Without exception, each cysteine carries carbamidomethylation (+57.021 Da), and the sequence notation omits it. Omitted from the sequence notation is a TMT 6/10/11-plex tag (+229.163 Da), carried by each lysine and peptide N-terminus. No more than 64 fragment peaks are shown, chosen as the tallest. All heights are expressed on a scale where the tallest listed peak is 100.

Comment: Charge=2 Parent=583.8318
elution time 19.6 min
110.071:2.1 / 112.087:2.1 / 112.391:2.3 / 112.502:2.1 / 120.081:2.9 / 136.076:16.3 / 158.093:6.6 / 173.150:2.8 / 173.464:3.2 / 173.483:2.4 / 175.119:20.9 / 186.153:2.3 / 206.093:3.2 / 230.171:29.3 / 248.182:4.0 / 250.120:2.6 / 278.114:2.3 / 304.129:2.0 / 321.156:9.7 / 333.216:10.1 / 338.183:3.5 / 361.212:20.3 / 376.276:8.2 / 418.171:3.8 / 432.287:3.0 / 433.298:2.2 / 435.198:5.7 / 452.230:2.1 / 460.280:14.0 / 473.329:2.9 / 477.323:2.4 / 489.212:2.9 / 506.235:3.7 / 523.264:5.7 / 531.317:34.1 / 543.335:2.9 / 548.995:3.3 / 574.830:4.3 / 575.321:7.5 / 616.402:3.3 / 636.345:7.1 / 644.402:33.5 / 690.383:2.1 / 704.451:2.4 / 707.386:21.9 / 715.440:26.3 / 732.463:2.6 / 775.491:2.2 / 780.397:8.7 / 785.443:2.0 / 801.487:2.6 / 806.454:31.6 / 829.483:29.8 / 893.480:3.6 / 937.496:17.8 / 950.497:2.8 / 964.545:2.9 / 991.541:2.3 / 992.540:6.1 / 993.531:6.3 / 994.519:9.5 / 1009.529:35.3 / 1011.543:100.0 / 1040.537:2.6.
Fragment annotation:
112.087,immonium R-17
136.076,immonium Y
158.093,y1-17
175.119,y1
230.171,cleaved tag
250.120,internal-NY-28
278.114,internal-NY
321.156,y2-17
333.216,a1
338.183,y2
361.212,b1
432.287,a2
435.198,y3-17
452.230,y3
460.280,b2
506.235,y4-17
523.264,y4
531.317,b3
574.830,parent-18^2
575.321,parent-17^2
636.345,y5
644.402,b4
707.386,y6
715.440,b5
801.487,a6
806.454,y7
829.483,b6
964.545,a7
992.540,b7
Peptide: MVAIANYR
Assignment confidence: high, 99%
Next best: none
PTMs: only the fixed ones
Elemental formula: C49[13C]4H88N13[15N]O13S
Calculated mass: 1165.6481 Da
Precursor error: +0.9 ppm
Share of listed intensity explained: 58%
Backbone bonds with an ion: 7 of 7
Neutral mass: 1165.649 Da

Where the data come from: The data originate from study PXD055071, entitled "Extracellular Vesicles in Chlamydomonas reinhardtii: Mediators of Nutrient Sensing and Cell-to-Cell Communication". Sample species: Chlamydomonas reinhardtii. Experimental condition: material: extracellular vesicles from culture medium. Digest: trypsin. Spectra were recorded on Orbitrap Fusion using HCD fragmentation.